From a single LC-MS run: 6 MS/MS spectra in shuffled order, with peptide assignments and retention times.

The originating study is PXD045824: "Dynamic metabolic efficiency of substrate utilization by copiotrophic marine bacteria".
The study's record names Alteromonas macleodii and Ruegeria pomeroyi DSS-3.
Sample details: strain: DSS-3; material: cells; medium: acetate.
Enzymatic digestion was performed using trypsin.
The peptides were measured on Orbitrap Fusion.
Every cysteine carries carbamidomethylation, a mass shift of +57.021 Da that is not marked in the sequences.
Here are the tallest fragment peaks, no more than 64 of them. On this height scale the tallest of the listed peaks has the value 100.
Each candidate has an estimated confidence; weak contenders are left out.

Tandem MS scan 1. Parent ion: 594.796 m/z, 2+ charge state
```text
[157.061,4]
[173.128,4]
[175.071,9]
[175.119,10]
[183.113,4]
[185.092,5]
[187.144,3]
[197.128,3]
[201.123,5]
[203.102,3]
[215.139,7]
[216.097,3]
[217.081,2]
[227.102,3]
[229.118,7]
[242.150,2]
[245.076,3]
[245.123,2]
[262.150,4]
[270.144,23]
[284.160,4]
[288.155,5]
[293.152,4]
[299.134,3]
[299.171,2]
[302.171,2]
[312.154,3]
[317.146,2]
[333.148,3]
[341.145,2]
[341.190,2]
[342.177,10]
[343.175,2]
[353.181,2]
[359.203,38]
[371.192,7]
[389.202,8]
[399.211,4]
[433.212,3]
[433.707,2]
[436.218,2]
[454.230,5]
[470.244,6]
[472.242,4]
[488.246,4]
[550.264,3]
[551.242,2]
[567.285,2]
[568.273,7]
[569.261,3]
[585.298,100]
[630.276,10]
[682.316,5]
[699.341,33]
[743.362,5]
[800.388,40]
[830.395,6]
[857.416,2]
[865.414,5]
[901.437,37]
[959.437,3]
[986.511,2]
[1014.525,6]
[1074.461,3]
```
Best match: SSLTTNPEPSR (confidence 99%)
Explained peaks: 175.119 is y1, 262.150 is y2, 359.203 is y3, 488.246 is y4, 585.298 is y5, 293.152 is y5 2+, 699.341 is y6, 800.388 is y7, 901.437 is y8, 1014.525 is y9, 175.071 is b2, 288.155 is b3, 389.202 is b4, 830.395 is b8, 245.123 is y2-NH3, 341.190 is y3-H2O, 342.177 is y3-NH3, 567.285 is y5-H2O, 568.273 is y5-NH3, 682.316 is y6-NH3, 157.061 is b2-H2O, 270.144 is b3-H2O, 371.192 is b4-H2O, 472.242 is b5-H2O, 173.128 is SL-CO internal, 183.113 is SL-H2O internal, 185.092 is PS internal, 187.144 is LT-CO internal, 197.128 is LT-H2O internal, 201.123 is SL internal, 203.102 is TT internal, 215.139 is LT internal, 216.097 is TN internal, 227.102 is PE internal, 284.160 is SLT-H2O internal, 299.134 is TTN-H2O internal, 302.171 is SLT internal, 317.146 is TTN internal, 341.145 is NPE internal
Looks chimeric with: LDESLCAHSR, charge 2, m/z 594.28; its peaks: 229.118 is b2, 399.211 is y3, 470.244 is y4, 630.276 is y5, 743.362 is y6, 959.437 is y8, 1074.461 is y9
Recorded at 41.2 min

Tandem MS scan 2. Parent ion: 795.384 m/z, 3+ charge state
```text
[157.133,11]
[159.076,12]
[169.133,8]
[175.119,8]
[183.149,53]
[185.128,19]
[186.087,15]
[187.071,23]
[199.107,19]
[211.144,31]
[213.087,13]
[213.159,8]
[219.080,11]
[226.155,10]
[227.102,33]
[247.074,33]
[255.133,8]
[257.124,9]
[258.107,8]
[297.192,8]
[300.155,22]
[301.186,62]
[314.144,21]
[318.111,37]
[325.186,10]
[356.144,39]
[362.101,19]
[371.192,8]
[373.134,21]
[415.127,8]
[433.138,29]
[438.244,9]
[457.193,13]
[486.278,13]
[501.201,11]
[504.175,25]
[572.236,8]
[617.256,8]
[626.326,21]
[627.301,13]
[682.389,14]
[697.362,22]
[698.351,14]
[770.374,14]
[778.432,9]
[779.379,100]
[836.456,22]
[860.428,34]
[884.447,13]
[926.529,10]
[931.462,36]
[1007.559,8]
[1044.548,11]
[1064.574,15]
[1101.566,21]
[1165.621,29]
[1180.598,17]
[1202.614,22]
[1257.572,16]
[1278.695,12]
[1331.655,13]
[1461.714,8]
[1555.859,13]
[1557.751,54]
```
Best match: ADMDALPIPEETGLAYASTHPGK (confidence 99%)
Explained peaks: 301.186 is y3, 438.244 is y4, 626.326 is y6, 697.362 is y7, 860.428 is y8, 931.462 is y9, 1044.548 is y10, 1101.566 is y11, 1202.614 is y12, 1331.655 is y13, 1557.751 is y15, 779.379 is y15 2+, 884.447 is y17 2+, 187.071 is b2, 318.111 is b3, 433.138 is b4, 504.175 is b5, 617.256 is b6, 770.374 is y15-H2O 2+, 415.127 is b4-H2O, 159.076 is a2, 157.133 is AL-CO internal, 183.149 is LP-CO internal, 185.128 is AL internal, 199.107 is PE-CO internal, 211.144 is LP internal, 219.080 is DM-CO internal, 227.102 is PE internal, 247.074 is DM internal, 300.155 is DAL internal, 356.144 is PEE internal, 362.101 is DMD internal, 457.193 is PEET internal, 627.301 is PEETGL internal
Recorded at 101.3 min

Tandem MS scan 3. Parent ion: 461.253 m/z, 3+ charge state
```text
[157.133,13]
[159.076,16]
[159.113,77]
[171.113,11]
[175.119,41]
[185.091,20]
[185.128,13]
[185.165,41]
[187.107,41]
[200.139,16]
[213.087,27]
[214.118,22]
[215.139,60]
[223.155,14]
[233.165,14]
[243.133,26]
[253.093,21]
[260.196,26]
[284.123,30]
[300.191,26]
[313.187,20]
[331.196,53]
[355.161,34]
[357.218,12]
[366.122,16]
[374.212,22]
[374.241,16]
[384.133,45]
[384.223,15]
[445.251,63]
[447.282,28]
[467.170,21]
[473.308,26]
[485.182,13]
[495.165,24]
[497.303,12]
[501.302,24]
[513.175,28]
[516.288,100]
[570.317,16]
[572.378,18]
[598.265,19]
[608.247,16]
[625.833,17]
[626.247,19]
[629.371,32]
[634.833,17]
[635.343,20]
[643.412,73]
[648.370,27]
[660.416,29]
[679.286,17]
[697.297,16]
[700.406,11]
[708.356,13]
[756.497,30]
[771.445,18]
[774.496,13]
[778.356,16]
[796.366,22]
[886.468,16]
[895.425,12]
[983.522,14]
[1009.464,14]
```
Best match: IEMDHIAVVNIK (confidence 99%)
Explained peaks: 260.196 is y2, 374.241 is y3, 473.308 is y4, 572.378 is y5, 643.412 is y6, 756.497 is y7, 447.282 is y8 2+, 570.317 is y10 2+, 634.833 is y11 2+, 243.133 is b2, 357.218 is y3-NH3, 625.833 is y11-H2O 2+, 608.247 is b5-H2O, 215.139 is a2, 313.187 is VVN internal, 384.133 is MDH internal, 384.223 is AVVN internal, 513.175 is EMDH internal
Looks chimeric with: SVLVPDAAIAAAQR, charge 3, m/z 461.26; its peaks: 175.119 is y1, 187.107 is b2, 300.191 is b3, 374.212 is y3, 445.251 is y4, 516.288 is y5, 629.371 is y6, 700.406 is y7, 771.445 is y8, 886.468 is y9, 983.522 is y10
Recorded at 85.0 min

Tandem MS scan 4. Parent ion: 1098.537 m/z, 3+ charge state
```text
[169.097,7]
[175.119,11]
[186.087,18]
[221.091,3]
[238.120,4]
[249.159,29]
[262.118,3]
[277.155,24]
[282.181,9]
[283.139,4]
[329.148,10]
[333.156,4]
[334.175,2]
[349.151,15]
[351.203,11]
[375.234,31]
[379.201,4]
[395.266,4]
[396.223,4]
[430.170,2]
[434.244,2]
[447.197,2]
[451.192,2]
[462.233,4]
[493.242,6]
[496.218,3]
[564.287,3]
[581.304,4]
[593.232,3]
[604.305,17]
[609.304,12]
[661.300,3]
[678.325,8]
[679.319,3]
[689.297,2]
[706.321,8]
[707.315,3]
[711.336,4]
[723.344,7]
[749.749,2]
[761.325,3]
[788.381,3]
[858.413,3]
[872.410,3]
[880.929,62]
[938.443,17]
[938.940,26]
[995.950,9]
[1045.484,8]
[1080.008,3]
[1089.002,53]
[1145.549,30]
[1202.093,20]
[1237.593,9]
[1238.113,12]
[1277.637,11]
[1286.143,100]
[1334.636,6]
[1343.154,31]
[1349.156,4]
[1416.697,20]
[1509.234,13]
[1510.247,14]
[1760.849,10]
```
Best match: LYGQFNPALISVDDGQQTETQIRDNDLSR (confidence 99%)
Explained peaks: 175.119 is y1, 375.234 is y3, 604.305 is y5, 788.381 is y13 2+, 1760.849 is y15, 880.929 is y15 2+, 938.443 is y16 2+, 995.950 is y17 2+, 1045.484 is y18 2+, 1089.002 is y19 2+, 1145.549 is y20 2+, 1202.093 is y21 2+, 1237.593 is y22 2+, 1286.143 is y23 2+, 1343.154 is y24 2+, 1416.697 is y25 2+, 1509.234 is y27 2+, 277.155 is b2, 334.175 is b3, 462.233 is b4, 609.304 is b5, 723.344 is b6, 858.413 is y7-NH3, 872.410 is y15-NH3 2+, 1080.008 is y19-H2O 2+, 1277.637 is y23-NH3 2+, 1334.636 is y24-NH3 2+, 706.321 is b6-NH3, 249.159 is a2, 581.304 is a5, 169.097 is PA internal, 186.087 is GQ internal, 221.091 is YG internal, 262.118 is FN internal, 282.181 is PAL internal, 283.139 is NPA internal, 333.156 is GQF internal, 349.151 is YGQ internal, 395.266 is PALI internal, 396.223 is NPAL internal, 447.197 is GQFN internal, 496.218 is YGQF internal, 938.940 is y16 2+ 13C
Recorded at 104.2 min

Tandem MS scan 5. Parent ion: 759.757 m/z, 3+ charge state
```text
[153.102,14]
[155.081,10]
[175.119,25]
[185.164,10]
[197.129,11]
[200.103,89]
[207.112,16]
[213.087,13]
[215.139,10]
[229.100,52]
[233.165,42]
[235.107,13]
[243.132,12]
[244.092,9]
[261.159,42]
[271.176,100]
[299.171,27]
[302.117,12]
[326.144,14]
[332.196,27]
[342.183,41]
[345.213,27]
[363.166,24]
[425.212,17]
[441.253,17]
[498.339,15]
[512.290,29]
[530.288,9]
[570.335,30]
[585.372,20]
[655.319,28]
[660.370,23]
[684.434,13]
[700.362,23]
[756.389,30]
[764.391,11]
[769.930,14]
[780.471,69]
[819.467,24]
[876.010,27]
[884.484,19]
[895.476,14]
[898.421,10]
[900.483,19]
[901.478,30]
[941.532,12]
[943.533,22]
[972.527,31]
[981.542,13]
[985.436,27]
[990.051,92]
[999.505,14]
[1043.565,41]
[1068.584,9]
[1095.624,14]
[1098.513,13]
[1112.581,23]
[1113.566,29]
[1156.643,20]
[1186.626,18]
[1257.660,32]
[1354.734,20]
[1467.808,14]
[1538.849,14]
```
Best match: AAGVPMIVAINKIDKPEANPTK (confidence 99%)
Explained peaks: 345.213 is y3, 530.288 is y5, 756.389 is y7, 884.484 is y8, 999.505 is y9, 1112.581 is y10, 1354.734 is y12, 1467.808 is y13, 1538.849 is y14, 769.930 is y14 2+, 819.467 is y15 2+, 876.010 is y16 2+, 941.532 is y17 2+, 990.051 is y18 2+, 200.103 is b3, 299.171 is b4, 981.542 is y18-NH3 2+, 271.176 is a4, 342.183 is PMI internal, 441.253 is VPMI internal, 512.290 is PMIVA internal
Looks chimeric with: AYQIACQVSPILR, charge 2, m/z 759.91; its peaks: 175.119 is y1, 235.107 is b2, 363.166 is b3, 498.339 is y4, 585.372 is y5, 972.527 is y8, 1043.565 is y9, 1156.643 is y10
Recorded at 90.0 min

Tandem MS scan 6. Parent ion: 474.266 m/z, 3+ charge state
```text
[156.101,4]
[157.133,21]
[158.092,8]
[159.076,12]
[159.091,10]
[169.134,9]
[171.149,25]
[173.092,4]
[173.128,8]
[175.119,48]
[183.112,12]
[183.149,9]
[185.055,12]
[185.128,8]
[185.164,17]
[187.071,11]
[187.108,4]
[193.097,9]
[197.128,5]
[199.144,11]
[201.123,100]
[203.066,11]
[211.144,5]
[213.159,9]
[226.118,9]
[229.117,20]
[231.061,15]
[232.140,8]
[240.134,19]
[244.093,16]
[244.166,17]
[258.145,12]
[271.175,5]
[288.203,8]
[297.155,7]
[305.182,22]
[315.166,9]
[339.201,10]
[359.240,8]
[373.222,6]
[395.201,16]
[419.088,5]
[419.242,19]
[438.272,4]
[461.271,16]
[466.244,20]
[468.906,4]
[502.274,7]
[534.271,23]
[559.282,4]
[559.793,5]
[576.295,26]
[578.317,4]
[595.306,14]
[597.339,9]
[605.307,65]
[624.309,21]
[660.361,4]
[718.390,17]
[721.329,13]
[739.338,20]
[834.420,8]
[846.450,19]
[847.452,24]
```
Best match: VVGTVLLDGTAYGR (confidence 99%)
Explained peaks: 175.119 is y1, 232.140 is y2, 395.201 is y3, 466.244 is y4, 624.309 is y6, 739.338 is y7, 199.144 is b2, 158.092 is y1-NH3, 721.329 is y7-H2O, 339.201 is b4-H2O, 438.272 is b5-H2O, 171.149 is a2, 240.134 is VGT-H2O internal, 258.145 is VGT internal
Recorded at 90.0 min